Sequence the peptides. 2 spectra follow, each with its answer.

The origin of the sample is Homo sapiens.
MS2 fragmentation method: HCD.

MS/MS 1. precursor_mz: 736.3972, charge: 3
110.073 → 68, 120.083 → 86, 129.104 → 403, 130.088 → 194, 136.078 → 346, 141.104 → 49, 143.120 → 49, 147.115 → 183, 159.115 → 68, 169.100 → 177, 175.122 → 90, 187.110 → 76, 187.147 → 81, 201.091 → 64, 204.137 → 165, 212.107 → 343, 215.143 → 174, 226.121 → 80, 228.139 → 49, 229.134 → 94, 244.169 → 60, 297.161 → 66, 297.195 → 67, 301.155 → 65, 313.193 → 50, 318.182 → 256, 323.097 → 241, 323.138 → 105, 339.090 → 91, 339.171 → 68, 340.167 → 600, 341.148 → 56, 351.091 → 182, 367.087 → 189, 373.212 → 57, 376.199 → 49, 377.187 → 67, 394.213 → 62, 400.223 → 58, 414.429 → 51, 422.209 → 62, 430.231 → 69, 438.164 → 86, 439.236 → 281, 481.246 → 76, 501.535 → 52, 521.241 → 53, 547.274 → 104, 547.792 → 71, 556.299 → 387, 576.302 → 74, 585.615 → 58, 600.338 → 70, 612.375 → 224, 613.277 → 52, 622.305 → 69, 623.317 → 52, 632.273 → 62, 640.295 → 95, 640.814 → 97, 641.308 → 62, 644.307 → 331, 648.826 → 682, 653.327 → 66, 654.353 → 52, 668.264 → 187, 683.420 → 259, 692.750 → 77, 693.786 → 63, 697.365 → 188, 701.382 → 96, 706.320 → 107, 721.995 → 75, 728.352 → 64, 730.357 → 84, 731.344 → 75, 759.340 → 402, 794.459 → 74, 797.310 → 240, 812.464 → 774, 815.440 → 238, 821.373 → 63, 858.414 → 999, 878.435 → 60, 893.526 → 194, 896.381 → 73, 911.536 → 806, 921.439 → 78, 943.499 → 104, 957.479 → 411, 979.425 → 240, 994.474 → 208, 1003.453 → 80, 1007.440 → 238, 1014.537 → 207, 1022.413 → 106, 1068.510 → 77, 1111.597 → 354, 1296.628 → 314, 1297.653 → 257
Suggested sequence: LAKSVLAEVPNQVVDYYNGK
Estimated confidence: 90%
Also possible: none found
Intensity explained: 36%
Source protein: Copine-4 (CPNE4, Q96A23)
Taxon: Homo sapiens
Stretches of unproven order: L1-V9, P10-Q12
Assigned peaks:
129.104 → y1-H2O
130.088 → y1-NH3
136.078 → imm Y
147.115 → y1
187.110 → y2-NH3
204.137 → y2
301.155 → y3-NH3
318.182 → y3
340.167 → internal PNQ
439.236 → internal VPNQ
481.246 → y4
644.307 → y5
648.826 → y11²⁺
759.340 → y6
858.414 → y7
957.479 → y8
1068.510 → y9-NH3
1296.628 → y11

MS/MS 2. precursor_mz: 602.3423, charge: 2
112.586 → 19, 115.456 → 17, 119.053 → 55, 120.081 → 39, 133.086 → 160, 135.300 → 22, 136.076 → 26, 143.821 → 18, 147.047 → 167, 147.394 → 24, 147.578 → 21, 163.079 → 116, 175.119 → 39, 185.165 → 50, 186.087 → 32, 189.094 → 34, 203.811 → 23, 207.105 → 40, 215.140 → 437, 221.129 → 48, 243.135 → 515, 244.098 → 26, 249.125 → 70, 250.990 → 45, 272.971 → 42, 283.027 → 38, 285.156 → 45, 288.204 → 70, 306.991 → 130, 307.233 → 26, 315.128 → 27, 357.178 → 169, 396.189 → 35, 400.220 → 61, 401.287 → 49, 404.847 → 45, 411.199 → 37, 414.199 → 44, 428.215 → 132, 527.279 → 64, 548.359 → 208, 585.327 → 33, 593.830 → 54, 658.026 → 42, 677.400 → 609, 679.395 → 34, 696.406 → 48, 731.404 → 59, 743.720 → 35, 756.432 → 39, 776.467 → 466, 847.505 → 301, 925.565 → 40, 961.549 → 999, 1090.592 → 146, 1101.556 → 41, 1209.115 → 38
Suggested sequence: IENAVEFILR
Estimated confidence: 99%
Also possible: none found
Intensity explained: 72%
Source protein: Uncharacterized protein C5orf46 (C5orf46, Q6UWT4)
Taxon: Homo sapiens
Stretches of unproven order: none
Assigned peaks:
120.081 → imm F
175.119 → y1
186.087 → internal NA
215.140 → a2
243.135 → b2
285.156 → internal NAV
288.204 → y2
357.178 → b3
400.220 → a4
401.287 → y3
414.199 → internal ENAV
428.215 → b4
527.279 → b5
548.359 → y4
593.830 → precursor-NH3²⁺
677.400 → y5
776.467 → y6
847.505 → y7
961.549 → y8
1090.592 → y9